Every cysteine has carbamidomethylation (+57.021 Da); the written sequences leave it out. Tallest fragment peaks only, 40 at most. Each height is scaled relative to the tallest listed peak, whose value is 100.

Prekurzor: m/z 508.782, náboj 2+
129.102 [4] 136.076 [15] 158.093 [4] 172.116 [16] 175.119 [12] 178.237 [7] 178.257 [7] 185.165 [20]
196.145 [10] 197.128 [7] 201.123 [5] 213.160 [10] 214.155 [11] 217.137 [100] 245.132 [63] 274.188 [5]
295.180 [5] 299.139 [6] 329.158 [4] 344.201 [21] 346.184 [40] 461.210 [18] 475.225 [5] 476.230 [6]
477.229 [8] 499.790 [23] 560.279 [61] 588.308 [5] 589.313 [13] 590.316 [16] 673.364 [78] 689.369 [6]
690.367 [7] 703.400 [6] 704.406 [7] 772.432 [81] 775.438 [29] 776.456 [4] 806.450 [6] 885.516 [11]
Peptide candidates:
1. MLVIVDNGR, probability 99%
PTMs: none
Explained intensity: 69%
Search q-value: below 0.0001
From protein: BREX-3 system P-loop-containing protein BrxF (Moth_0637, Q2RKS4)
Organism: Moorella thermoacetica
Order not shown by the fragments: N7-G8
Interpreted peaks: y1-NH3 (158.093), y1 (175.119), internal-LV-CO (185.165), internal-LV (213.160), a2 (217.137), b2 (245.132), y3-NH3 (329.158), b3 (344.201), y3 (346.184), y4 (461.210), y5 (560.279), y6 (673.364), y7 (772.432), y8 (885.516)

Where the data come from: The sample was sourced from Moorella thermoacetica ATCC 39073. Sample conditions: strain: ATCC 39073. The peptides result from digestion with trypsin. Instrument: Orbitrap Fusion Lumos, HCD.